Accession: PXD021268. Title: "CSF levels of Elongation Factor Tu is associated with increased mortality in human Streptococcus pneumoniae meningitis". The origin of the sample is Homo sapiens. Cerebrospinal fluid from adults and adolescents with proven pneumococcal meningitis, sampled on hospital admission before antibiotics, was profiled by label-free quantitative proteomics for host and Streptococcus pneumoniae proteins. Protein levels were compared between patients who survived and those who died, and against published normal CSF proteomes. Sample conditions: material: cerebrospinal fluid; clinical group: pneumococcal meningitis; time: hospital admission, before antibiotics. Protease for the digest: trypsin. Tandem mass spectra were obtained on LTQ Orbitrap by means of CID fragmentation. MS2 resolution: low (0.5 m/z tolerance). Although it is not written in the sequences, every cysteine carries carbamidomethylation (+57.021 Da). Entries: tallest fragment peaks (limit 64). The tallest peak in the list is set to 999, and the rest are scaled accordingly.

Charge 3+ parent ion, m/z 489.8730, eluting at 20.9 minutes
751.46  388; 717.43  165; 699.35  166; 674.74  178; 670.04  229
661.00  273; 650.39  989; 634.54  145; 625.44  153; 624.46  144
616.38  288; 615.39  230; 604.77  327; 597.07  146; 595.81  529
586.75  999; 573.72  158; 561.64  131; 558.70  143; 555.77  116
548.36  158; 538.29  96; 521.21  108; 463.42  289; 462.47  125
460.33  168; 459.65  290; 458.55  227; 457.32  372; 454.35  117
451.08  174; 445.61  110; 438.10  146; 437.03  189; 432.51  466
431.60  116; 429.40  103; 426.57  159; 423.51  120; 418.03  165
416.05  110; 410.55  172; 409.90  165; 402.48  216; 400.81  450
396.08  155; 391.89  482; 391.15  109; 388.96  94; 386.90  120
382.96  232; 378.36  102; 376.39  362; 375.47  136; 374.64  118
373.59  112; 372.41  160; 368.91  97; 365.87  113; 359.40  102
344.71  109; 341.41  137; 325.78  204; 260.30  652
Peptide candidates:
1. TTHFETTCDDIK - fairly confident, 95%
Mods: only the fixed ones
Chemical formula: C61H94N16O24S
Calculated monoisotopic mass: 1466.6348 Da
Precursor error: -25.6 ppm
Backbone bonds with an ion: 4 of 11
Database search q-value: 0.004
Protein: Rab GDP dissociation inhibitor beta (GDI2, P50395)
Protein's organism: Homo sapiens
Precursor neutral mass: 1466.597 Da
Peptide ends: one end was not made by the enzyme
Order not shown by the fragments: T1-E5, C8-D10, I11-K12
Identified fragments: 650.39: y5; 260.30: y2; 400.81: b7-H2O^2; 751.46: y6; 376.39: y6^2; 604.77: b10^2; 616.38: b5; 717.43: b6; 409.90: b7^2; 359.40: b6^2